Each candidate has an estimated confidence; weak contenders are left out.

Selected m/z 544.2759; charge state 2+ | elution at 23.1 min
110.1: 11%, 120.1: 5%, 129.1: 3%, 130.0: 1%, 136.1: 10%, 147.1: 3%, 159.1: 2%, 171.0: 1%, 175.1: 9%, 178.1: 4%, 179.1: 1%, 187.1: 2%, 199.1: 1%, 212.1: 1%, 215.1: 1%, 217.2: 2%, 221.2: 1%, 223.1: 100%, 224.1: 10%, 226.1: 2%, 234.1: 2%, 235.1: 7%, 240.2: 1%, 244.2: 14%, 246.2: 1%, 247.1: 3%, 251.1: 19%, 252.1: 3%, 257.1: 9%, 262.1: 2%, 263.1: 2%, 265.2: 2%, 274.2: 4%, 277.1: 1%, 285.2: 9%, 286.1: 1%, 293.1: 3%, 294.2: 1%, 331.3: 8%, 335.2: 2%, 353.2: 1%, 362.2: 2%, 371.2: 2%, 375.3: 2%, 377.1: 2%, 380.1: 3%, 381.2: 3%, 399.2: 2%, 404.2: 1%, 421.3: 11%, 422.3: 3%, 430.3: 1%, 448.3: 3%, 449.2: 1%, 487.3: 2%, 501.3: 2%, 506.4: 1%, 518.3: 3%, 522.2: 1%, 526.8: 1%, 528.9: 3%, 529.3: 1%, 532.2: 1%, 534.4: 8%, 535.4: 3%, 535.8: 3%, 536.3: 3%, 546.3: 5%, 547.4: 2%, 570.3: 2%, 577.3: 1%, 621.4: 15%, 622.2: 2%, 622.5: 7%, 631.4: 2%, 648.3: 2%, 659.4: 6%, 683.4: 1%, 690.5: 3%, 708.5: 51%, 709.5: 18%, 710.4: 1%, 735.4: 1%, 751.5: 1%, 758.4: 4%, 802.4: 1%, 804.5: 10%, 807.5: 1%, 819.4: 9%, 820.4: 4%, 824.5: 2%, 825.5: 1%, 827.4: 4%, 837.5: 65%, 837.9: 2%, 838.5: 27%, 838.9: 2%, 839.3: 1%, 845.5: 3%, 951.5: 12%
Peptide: SYESSIFVR
How sure: near certain, 99%
Modifications: none
Chemical formula: C49H74N12O16
Calculated mass: 1086.5346 Da
Explained intensity: 56%
Cleavages seen: 7 of 8
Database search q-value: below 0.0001
Taxon: Nitrosopumilus maritimus
Fragment matches:
mz,ion
120.1,F immonium
136.1,Y immonium
175.1,y1
223.1,a2
251.1,b2
257.1,y2-17
274.2,y2
380.1,b3
421.3,y3
422.3,y3 13C
534.4,y4
621.4,y5
690.5,y6-18
708.5,y6
709.5,y6 13C
819.4,y7-18
837.5,y7

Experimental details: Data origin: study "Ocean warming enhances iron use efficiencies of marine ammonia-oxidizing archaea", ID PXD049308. Organism of origin: Nitrosopumilus maritimus SCM1. The sample: strain: SCM1; material: whole cells; medium: trace metal clean medium with 1 mM ammonia. Proteins were proteolysed with trypsin. For these measurements the instrument was Orbitrap Fusion. Fragment tolerance: 0.5 m/z.